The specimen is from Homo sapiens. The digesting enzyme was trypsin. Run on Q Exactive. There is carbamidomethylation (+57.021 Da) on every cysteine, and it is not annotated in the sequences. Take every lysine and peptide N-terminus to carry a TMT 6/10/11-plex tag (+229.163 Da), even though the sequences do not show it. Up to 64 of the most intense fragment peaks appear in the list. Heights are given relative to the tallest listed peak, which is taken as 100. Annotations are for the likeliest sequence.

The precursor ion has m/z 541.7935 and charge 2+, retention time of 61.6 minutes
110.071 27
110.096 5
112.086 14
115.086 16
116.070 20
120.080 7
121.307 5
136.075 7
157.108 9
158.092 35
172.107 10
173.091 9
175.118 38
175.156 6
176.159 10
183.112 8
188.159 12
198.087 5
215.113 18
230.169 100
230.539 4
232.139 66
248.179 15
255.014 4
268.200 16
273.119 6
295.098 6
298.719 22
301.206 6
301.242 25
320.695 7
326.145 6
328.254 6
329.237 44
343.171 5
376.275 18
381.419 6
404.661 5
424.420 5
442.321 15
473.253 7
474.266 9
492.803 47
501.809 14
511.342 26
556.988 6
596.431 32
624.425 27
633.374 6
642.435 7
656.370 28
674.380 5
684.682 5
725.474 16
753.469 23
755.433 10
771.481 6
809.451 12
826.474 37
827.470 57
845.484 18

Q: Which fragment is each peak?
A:
| m/z | ion |
|---|---|
| 175.118 | y1 +R |
| 232.139 | y2 +G |
| 474.266 | y4 +EL |
| 329.237 | b1 +V |
| 442.321 | b2 +L |
| 157.108 | y1-H2O |
| 158.092 | y1-NH3 |
| 215.113 | y2-NH3 |
| 656.370 | y6-H3PO4 |
| 511.342 | b3-H3PO4 |
| 753.469 | b5-H3PO4 |
| 301.242 | a1 |
| 492.803 | p-H3PO4++ |
| 112.086 | immonium R-NH3 |
| 230.169 | tag ion |

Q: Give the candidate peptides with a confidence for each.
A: {"VLS[Phospho]ELGR": "90%", "VLS[Phospho]LEGR": "5%"}
These differ by one swap of neighbours.

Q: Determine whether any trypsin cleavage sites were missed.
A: Missed cleavages: none.